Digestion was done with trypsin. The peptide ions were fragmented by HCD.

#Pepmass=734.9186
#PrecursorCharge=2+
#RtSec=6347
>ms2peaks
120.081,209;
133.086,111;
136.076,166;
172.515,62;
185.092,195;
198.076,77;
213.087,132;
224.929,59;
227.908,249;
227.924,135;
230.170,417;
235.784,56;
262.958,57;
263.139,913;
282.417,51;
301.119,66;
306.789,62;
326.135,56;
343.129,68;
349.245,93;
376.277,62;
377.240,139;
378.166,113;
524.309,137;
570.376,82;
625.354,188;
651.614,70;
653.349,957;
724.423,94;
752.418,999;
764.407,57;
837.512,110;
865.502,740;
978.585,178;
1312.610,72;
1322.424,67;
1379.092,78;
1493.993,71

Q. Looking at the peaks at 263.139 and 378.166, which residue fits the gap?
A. That is a gap of 115.027, so it matches aspartate (D) (residue mass 115.027).

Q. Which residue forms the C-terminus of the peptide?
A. Phenylalanine (F)

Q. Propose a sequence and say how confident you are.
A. [TMT6plex]-FFEVILIDPF - 0.99

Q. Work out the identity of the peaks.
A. {"y2": 263.14, "y3": 378.17, "b1": 377.24, "b2": 524.31, "b3": 653.35, "b4": 752.42, "b5": 865.50, "b6": 978.59, "a1": 349.25, "a3": 625.35, "a4": 724.42, "a5": 837.51, "DP-CO internal": 185.09, "DP internal": 213.09, "imm. F": 120.08, "intact tag": 230.17}

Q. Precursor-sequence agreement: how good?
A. Against the calculated m/z of 734.9181, the error is +0.7 ppm.

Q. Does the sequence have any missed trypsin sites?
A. Count: 0.